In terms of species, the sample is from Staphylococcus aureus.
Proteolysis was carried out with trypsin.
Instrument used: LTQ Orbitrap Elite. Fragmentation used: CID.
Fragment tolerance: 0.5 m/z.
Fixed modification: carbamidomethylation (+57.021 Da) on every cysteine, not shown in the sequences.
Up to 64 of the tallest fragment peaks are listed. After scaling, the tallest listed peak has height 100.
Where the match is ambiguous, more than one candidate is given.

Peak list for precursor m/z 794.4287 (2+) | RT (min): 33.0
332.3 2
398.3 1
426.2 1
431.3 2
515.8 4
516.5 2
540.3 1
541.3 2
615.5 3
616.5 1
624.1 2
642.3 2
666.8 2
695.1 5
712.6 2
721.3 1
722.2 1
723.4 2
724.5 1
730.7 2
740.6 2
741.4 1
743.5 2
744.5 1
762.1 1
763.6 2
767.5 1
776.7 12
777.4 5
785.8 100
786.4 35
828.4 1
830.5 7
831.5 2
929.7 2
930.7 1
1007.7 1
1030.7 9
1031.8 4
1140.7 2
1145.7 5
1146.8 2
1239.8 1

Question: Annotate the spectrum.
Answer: 332.3 -> y4+ | 431.3 -> y5+ +V | 615.5 -> y7+ +AI | 830.5 -> y9+ +SK | 1030.7 -> y11+ +TV | 515.8 -> y11++ | 1145.7 -> y12+ +D | 695.1 -> y14++ +GW | 730.7 -> y15++ +A | 541.3 -> b5-NH3+ | 642.3 -> b6-NH3+ | 785.8 -> prec-H2O++ | 616.5 -> y7+ 13C | 831.5 -> y9+ 13C | 1031.8 -> y11+ 13C | 1146.8 -> y12+ 13C

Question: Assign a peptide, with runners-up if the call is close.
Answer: QAGWDTVSKAIVGGAK
Est. probability: 99%

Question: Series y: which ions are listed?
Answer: y4, y5, y7, y9, y11, y12, y14 and y15.

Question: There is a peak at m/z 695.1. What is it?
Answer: At m/z 695.1 the ion is y14++, which denotes the last 14 residues (GWDTVSKAIVGGAK), charge 2+.

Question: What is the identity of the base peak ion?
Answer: The ion observed at m/z 785.8 is prec-H2O++. It represents the whole peptide after loss of water.

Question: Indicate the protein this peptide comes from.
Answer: Bifunctional autolysin (atl, P0C5Z8), residues 1177 to 1192; it is shared, with other genes numbering 16.